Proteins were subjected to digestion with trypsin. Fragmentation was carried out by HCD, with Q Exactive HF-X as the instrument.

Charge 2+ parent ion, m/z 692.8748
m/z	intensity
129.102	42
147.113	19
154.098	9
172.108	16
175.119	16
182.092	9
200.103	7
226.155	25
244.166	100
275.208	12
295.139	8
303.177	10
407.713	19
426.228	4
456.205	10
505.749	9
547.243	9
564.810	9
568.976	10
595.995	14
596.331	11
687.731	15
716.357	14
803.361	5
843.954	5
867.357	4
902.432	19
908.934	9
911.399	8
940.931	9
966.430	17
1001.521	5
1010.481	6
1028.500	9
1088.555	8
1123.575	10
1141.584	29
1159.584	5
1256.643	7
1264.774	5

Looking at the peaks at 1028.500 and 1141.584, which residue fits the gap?
A residue mass of 113.084, that of leucine or isoleucine (L/I), matches the observed gap of 113.084.

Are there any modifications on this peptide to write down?
Nope.

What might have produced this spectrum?
KPASSSSAPQSIPK [very high]

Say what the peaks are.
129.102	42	y1-H2O
147.113	19	y1
154.098	9	unassigned
172.108	16	unassigned
175.119	16	unassigned
182.092	9	unassigned
200.103	7	unassigned
226.155	25	b2
244.166	100	y2
275.208	12	unassigned
295.139	8	unassigned
303.177	10	unassigned
407.713	19	unassigned
426.228	4	unassigned
456.205	10	unassigned
505.749	9	b11-H2O(2+)
547.243	9	unassigned
564.810	9	unassigned
568.976	10	unassigned
595.995	14	unassigned
596.331	11	unassigned
687.731	15	unassigned
716.357	14	b8
803.361	5	unassigned
843.954	5	unassigned
867.357	4	unassigned
902.432	19	unassigned
908.934	9	unassigned
911.399	8	unassigned
940.931	9	unassigned
966.430	17	unassigned
1001.521	5	y10
1010.481	6	b11-H2O
1028.500	9	b11
1088.555	8	y11
1123.575	10	b12-H2O
1141.584	29	b12
1159.584	5	y12
1256.643	7	y13
1264.774	5	unassigned

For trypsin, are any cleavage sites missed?
No, none.